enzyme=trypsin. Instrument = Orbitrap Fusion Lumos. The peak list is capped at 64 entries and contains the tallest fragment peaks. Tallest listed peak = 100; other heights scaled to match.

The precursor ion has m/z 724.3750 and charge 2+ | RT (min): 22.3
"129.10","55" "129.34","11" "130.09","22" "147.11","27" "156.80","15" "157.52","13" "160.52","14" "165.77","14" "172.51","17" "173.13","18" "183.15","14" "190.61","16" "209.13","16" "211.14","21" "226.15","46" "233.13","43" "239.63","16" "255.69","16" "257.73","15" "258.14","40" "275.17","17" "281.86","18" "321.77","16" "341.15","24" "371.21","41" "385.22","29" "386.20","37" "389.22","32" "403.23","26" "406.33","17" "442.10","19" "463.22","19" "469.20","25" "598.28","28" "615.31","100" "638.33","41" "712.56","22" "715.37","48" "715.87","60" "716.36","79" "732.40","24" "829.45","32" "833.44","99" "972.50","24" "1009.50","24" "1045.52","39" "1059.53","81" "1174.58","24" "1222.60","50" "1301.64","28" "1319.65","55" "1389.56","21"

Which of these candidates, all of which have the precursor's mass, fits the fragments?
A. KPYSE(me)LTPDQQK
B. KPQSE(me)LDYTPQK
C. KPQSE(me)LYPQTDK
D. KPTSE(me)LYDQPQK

A, i.e. KPYSE(me)LTPDQQK.

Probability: 90%
Peak identities: 129.10 [y1-H2O], 130.09 [y1-NH3], 147.11 [y1], 209.13 [b2-NH3], 226.15 [b2], 258.14 [y2-NH3], 275.17 [y2], 341.15 [int. PDQ], 371.21 [b3-H2O], 385.22 [y3-H2O], 386.20 [y3-NH3], 389.22 [b3], 403.23 [y3], 469.20 [int. PDQQ], 598.28 [y5-NH3], 615.31 [y5], 715.37 [parent-H2O^2], 715.87 [parent-NH3^2], 716.36 [y6], 732.40 [b6], 829.45 [y7], 833.44 [b7], 972.50 [y8], 1045.52 [b9], 1059.53 [y9], 1222.60 [y10], 1301.64 [b11], 1319.65 [y11]